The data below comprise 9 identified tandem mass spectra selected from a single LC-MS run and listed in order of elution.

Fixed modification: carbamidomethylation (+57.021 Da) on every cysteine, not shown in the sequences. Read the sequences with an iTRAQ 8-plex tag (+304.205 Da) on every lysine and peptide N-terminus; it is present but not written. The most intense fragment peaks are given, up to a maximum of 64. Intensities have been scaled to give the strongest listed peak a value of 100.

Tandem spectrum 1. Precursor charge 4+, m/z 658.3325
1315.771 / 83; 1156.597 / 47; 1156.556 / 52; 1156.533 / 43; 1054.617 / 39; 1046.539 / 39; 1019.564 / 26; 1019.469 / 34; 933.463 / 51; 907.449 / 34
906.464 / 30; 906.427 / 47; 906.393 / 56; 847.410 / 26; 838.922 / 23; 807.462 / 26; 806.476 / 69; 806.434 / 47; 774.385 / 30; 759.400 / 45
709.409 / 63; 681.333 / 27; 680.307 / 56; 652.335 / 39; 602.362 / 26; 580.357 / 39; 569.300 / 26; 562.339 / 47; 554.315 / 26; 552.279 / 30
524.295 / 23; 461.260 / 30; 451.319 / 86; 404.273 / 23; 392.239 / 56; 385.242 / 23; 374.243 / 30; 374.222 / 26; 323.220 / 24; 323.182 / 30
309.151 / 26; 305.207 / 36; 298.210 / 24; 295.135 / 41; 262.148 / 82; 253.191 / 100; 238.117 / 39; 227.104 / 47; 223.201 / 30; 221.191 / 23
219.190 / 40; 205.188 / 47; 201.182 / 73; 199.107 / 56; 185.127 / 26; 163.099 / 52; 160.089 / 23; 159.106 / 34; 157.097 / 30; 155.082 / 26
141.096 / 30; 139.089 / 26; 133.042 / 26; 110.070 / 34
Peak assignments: 110.070 [imm H] | 133.042 [imm C(cam)] | 392.239 [b(1)] | 451.319 [y(1)] | 552.279 [b(2)] | 562.339 [y(2)-H2O] | 580.357 [y(2)] | 652.335 [a(3)] | 709.409 [y(3)] | 774.385 [b(12)-H2O^2+] | 847.410 [b(13)^2+] | 906.427 [b(5)] | 1156.556 [b(7)]
Peptide call: SCQPEIHPGPGTQMPEEK, 0.90
PTMs: only the fixed ones; Elemental formula: C98[13C]14H180N30[15N]2O36S2; Mass error: -3.1 ppm; Backbone bonds with an ion: 8 of 17; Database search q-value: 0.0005

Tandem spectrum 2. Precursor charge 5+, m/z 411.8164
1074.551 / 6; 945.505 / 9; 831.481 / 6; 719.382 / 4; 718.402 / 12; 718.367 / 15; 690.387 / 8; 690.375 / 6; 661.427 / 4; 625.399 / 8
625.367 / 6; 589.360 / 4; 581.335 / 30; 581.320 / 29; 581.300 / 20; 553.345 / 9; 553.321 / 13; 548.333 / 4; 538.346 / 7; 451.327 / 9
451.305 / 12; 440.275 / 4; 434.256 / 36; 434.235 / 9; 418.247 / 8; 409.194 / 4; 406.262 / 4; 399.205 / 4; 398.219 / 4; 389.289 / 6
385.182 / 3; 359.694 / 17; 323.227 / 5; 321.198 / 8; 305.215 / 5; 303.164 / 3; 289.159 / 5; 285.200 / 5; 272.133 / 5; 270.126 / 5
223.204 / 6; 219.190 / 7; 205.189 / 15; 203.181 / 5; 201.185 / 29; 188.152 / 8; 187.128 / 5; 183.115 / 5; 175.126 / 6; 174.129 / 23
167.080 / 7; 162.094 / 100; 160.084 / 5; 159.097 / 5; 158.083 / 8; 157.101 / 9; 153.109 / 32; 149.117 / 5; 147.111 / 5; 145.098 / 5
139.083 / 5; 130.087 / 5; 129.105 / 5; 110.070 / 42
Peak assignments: 110.070 [imm H] | 305.215 [tag ion] | 359.694 [b(3)^2+] | 398.219 [int. FHL] | 406.262 [a(1)] | 434.256 [b(1)] | 451.327 [y(1)] | 538.346 [y(2)] | 553.321 [a(2)] | 581.300 [b(7)^2+] | 581.320 [b(2)] | 690.387 [a(3)] | 831.481 [b(4)] | 945.505 [b(5)] | 1074.551 [b(6)]
Peptide call: EFHLNESGDPSSK, 0.99
PTMs: only the fixed ones; Elemental formula: C75[13C]14H139N23[15N]2O30; Mass error: -3.6 ppm; Backbone bonds with an ion: 9 of 12; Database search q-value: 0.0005

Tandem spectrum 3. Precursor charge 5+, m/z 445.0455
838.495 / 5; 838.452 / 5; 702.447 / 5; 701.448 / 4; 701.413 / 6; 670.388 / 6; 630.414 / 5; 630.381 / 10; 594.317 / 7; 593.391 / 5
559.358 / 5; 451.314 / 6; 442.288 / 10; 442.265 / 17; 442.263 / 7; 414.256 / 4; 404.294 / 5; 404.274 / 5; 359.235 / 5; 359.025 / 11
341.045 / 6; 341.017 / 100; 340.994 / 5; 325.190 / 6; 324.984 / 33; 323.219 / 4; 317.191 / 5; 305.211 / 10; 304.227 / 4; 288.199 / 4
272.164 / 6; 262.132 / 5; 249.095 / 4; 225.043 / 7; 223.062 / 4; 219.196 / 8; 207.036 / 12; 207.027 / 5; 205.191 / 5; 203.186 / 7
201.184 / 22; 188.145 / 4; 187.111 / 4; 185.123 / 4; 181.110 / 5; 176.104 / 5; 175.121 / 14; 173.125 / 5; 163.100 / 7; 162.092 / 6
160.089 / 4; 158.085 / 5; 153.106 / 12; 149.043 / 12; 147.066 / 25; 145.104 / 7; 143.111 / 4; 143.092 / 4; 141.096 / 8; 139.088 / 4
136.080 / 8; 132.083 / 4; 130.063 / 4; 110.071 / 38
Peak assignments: 110.071 [imm H] | 175.121 [y(1)] | 288.199 [y(2)] | 305.211 [tag ion] | 359.235 [y(3)] | 442.265 [b(1)] | 559.358 [y(5)] | 630.381 [y(6)] | 670.388 [b(3)] | 701.413 [y(7)] | 838.495 [y(8)]
Peptide call: HVEDGNVTVQHAALSALR, 0.90
PTMs: only the fixed ones; Elemental formula: C88[13C]7H157N30[15N]O30; Mass error: -0.3 ppm; Backbone bonds with an ion: 9 of 17; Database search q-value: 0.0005

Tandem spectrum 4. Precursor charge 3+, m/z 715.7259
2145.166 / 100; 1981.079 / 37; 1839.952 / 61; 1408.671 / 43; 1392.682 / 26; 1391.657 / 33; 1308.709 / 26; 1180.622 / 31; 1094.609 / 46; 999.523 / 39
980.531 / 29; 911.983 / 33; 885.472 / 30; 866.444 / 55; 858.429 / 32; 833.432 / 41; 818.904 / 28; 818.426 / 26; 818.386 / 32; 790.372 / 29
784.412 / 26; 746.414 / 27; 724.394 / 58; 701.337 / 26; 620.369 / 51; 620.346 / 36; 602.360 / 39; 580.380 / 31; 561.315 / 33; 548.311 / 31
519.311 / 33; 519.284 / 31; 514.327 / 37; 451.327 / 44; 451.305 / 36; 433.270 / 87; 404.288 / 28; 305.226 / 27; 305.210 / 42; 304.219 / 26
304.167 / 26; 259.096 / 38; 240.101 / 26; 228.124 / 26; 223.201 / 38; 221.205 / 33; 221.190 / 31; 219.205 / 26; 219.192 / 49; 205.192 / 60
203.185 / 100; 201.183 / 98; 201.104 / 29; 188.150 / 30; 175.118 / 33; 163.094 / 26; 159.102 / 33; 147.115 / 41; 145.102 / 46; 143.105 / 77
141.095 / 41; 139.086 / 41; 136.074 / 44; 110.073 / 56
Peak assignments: 136.074 [imm Y] | 433.270 [b(1)] | 724.394 [b(3)] | 784.412 [y(10)-NH3^2+] | 980.531 [y(5)] | 1308.709 [y(8)] | 1392.682 [b(9)-NH3] | 2145.166 [precursor]
Peptide call: QQYLQSIEDREK, 0.90
PTMs: only the fixed ones; Elemental formula: C79[13C]14H153N25[15N]2O30; Mass error: -6.0 ppm; Backbone bonds with an ion: 4 of 11; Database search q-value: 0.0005

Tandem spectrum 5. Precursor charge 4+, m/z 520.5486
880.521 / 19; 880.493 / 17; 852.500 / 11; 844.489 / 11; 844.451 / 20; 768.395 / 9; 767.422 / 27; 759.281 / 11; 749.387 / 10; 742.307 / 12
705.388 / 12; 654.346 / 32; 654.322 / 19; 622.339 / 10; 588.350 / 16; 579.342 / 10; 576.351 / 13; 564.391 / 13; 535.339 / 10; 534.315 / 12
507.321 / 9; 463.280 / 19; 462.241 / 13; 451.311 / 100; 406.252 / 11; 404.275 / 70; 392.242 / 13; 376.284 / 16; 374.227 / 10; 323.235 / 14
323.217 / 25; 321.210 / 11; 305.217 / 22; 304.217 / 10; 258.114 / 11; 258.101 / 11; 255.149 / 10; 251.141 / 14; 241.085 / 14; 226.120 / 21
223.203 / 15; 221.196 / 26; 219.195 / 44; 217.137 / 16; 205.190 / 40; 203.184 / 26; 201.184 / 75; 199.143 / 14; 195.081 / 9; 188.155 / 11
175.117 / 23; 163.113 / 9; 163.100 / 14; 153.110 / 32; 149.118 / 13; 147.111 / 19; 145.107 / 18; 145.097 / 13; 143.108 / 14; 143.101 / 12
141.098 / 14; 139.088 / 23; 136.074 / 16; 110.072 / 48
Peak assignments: 110.072 [imm H] | 392.242 [b(1)] | 451.311 [y(1)] | 654.346 [b(3)] | 749.387 [b(11)-H2O^2+] | 767.422 [b(4)] | 880.521 [b(5)]
Peptide call: SFDLIHSPQGELK, 0.90
PTMs: only the fixed ones; Elemental formula: C80[13C]14H151N23[15N]2O27; Mass error: +1.5 ppm; Backbone bonds with an ion: 5 of 12; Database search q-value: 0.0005

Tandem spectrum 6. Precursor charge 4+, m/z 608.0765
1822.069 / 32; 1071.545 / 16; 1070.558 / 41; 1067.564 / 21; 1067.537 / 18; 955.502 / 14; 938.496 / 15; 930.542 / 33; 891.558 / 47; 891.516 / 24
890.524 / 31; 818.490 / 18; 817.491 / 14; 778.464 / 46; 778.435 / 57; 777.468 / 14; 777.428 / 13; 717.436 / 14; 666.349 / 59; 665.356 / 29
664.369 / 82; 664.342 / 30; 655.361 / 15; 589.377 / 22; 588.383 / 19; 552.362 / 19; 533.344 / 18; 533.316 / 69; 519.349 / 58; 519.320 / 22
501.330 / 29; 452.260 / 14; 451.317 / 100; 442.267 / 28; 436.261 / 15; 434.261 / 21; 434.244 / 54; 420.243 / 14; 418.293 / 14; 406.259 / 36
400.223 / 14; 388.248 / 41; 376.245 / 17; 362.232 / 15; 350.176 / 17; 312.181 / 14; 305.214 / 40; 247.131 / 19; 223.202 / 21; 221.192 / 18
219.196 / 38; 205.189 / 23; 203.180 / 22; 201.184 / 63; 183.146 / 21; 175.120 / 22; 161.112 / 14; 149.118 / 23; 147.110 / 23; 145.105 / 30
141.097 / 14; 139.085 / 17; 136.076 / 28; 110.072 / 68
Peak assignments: 110.072 [imm H] | 175.120 [y(1)] | 305.214 [tag ion] | 312.181 [y(2)] | 406.259 [b(1)] | 501.330 [b(2)-H2O] | 519.349 [b(2)] | 938.496 [y(8)-NH3] | 955.502 [y(8)] | 1070.558 [y(9)]
Peptide call: TLPLTGSTFHDQIAMLSHR, 0.90
PTMs: only the fixed ones; Elemental formula: C100[13C]7H173N30[15N]O31S; Mass error: -2.9 ppm; Backbone bonds with an ion: 6 of 18; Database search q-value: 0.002

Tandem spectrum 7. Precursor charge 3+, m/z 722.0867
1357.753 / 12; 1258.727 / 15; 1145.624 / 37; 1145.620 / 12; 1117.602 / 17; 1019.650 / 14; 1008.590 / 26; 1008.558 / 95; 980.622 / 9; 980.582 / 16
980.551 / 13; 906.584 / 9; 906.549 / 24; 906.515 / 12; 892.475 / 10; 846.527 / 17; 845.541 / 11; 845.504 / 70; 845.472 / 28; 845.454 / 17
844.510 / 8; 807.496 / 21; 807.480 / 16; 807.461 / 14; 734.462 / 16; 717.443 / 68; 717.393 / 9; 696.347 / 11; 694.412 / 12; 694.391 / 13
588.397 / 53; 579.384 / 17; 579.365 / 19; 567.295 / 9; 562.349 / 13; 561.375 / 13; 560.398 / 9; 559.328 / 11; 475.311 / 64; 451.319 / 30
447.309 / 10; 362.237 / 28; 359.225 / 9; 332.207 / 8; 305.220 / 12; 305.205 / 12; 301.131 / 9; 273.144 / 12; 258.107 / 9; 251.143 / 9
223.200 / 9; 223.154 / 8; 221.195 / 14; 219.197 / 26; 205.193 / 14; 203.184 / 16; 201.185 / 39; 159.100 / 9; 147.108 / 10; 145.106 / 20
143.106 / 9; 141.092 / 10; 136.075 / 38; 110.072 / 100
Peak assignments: 110.072 [imm H] | 136.075 [imm Y] | 258.107 [int. EQ] | 301.131 [int. YH] | 362.237 [b(1)] | 451.319 [y(1)] | 475.311 [b(2)] | 560.398 [a(3)] | 562.349 [y(2)-NH3] | 579.384 [y(2)] | 588.397 [b(3)] | 694.412 [y(3)] | 717.443 [b(4)] | 807.480 [y(4)] | 845.472 [y(11)^2+] | 845.504 [b(5)] | 906.549 [y(5)] | 1008.558 [b(6)] | 1019.650 [y(6)] | 1145.624 [b(7)] | 1258.727 [b(8)] | 1357.753 [b(9)]
Peptide call: GLLEQYHLVLDQK, 0.99
PTMs: only the fixed ones; Elemental formula: C85[13C]14H162N24[15N]2O27; Mass error: -6.0 ppm; Backbone bonds with an ion: 12 of 12; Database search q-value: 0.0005

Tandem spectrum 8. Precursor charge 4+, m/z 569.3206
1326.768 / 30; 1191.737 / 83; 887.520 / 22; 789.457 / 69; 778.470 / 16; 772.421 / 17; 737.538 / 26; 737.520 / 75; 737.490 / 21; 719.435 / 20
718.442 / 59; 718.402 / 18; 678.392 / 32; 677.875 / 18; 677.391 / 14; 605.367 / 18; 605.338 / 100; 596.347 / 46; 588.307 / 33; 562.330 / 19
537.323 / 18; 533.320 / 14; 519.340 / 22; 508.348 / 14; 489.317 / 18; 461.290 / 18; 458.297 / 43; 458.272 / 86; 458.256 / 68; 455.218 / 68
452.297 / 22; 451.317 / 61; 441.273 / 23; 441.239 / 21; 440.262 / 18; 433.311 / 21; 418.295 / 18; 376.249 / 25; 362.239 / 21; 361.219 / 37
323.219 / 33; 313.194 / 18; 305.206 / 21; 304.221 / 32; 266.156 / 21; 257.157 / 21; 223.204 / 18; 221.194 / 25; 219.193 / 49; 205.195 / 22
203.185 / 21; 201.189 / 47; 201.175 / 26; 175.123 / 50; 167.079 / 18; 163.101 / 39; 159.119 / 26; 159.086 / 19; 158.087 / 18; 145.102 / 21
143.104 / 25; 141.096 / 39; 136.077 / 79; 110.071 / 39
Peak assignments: 136.077 [imm Y] | 257.157 [y(2)-NH3] | 361.219 [y(3)] | 440.262 [y(4)-H2O] | 441.239 [y(4)-NH3] | 458.272 [y(4)] | 588.307 [y(5)-NH3] | 605.338 [y(5)] | 737.520 [b(1)] | 772.421 [y(7)-NH3] | 789.457 [y(7)] | 1191.737 [b(5)]
Peptide call: KPLEDYMALFPSVR, 0.90
PTMs: only the fixed ones; Elemental formula: C91[13C]14H168N24[15N]2O27S; Mass error: -7.5 ppm; Backbone bonds with an ion: 6 of 13; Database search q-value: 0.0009

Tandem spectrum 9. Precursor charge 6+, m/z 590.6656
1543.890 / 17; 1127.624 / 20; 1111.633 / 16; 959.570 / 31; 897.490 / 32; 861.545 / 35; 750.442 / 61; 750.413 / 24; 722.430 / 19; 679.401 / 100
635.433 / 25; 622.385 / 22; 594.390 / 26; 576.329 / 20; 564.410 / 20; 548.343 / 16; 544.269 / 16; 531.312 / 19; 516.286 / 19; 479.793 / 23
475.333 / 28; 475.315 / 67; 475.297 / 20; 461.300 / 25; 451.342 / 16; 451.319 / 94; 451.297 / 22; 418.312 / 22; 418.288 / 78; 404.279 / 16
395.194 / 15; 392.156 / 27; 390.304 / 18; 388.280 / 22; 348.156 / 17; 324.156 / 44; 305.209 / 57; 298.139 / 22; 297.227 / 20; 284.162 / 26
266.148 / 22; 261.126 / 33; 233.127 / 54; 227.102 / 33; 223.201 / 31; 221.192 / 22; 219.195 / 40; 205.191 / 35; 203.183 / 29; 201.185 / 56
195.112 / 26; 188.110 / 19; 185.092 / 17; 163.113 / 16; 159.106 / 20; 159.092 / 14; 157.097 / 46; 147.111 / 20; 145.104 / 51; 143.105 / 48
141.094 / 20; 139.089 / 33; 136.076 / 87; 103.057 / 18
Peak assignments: 136.076 [imm Y] | 298.139 [int. PEA] | 305.209 [tag ion] | 324.156 [int. PPE] | 348.156 [int. SPY] | 390.304 [a(1)] | 418.288 [b(1)] | 451.319 [y(1)] | 475.315 [b(2)] | 479.793 [y(6)^2+] | 544.269 [int. PVSPY] | 564.410 [y(2)] | 594.390 [a(3)] | 622.385 [b(3)] | 635.433 [y(3)] | 679.401 [b(4)] | 750.442 [b(5)] | 861.545 [y(5)] | 1543.890 [b(9)]
Peptide call: IGFGAFVDKPVSPYMYISPPEALK, 0.90
PTMs: only the fixed ones; Elemental formula: C147[13C]21H260N35[15N]3O42S; Mass error: -6.0 ppm; Backbone bonds with an ion: 11 of 23; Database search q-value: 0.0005

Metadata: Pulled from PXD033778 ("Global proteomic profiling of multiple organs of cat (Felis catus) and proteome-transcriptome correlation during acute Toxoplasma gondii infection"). Sample organism: Felis catus. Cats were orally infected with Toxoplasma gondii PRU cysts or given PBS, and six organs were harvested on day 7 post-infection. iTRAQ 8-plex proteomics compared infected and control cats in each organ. Conditions of this sample: time: 7 days post-infection. Digestion enzyme: trypsin. The instrument was TripleTOF 5600.